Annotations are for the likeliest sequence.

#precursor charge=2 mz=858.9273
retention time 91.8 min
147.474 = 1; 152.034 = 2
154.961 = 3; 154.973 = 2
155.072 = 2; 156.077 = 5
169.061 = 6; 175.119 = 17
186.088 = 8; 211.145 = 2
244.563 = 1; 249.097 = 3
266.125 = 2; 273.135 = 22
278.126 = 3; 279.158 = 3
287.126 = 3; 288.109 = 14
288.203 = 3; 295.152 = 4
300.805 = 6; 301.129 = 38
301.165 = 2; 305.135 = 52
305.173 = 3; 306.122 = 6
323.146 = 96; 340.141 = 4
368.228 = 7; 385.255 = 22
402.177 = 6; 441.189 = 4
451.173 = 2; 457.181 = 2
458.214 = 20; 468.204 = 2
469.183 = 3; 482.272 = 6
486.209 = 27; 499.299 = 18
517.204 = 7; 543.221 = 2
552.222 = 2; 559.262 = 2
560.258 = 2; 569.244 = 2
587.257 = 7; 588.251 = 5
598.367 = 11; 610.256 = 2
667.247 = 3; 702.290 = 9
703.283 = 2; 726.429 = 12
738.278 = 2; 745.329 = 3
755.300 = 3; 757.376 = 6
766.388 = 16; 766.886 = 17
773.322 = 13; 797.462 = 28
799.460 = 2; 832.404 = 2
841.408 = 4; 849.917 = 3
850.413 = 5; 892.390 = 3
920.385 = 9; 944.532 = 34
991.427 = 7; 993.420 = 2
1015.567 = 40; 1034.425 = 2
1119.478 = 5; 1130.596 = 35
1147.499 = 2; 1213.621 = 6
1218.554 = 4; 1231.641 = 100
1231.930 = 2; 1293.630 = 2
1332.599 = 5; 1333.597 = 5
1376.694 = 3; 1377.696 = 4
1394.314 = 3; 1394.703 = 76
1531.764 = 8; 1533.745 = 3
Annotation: 169.061 is b2-NH3, 175.119 is y1, 186.088 is b2, 211.145 is int PL, 266.125 is int QH, 273.135 is int HY-CO, 288.203 is y2, 295.152 is a3, 301.129 is int HY, 305.135 is b3-H2O, 306.122 is b3-NH3, 323.146 is b3, 368.228 is y3-NH3, 385.255 is y3, 402.177 is int HYT, 458.214 is a4, 468.204 is b4-H2O, 469.183 is b4-NH3, 482.272 is y4-NH3, 486.209 is b4, 499.299 is y4, 517.204 is int HYTD, 559.262 is a5, 569.244 is b5-H2O, 587.257 is b5, 598.367 is y5, 702.290 is b6, 726.429 is y6, 745.329 is a7, 757.376 is y13-H2O 2+, 766.388 is y13 2+, 766.886 is y13 2+ M+1, 773.322 is b7, 797.462 is y7, 849.917 is p-H2O 2+, 850.413 is p-NH3 2+, 892.390 is a8, 920.385 is b8, 944.532 is y8, 991.427 is b9, 1015.567 is y9, 1119.478 is b10, 1130.596 is y10, 1213.621 is y11-H2O, 1218.554 is b11, 1231.641 is y11, 1332.599 is b12, 1333.597 is b12 M+1, 1376.694 is y12-H2O, 1377.696 is y12-H2O M+1, 1394.703 is y12, 1531.764 is y13
Putative IDs:
1. GQHYTDAFAQVNPLR, probability 0.99
Mods: none
Formula: C76H113N23O23
Precursor error: +1.2 ppm
Bonds covered: 13 of 14
Precursor neutral mass: 1715.840 Da
Order not fixed by the main ion series: G1-Q2

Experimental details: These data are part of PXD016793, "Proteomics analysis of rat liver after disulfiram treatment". organism=Rattus norvegicus. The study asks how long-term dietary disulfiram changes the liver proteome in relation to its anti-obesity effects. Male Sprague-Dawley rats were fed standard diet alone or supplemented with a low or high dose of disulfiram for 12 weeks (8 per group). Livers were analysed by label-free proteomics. Recorded for this sample: strain: Sprague-Dawley; material: liver; treatment: disulfiram; dose: 100 mg/kg body weight; medium: standard diet; time: 12 weeks. Protease: trypsin. Mass spectrometer Q Exactive, fragmentation HCD.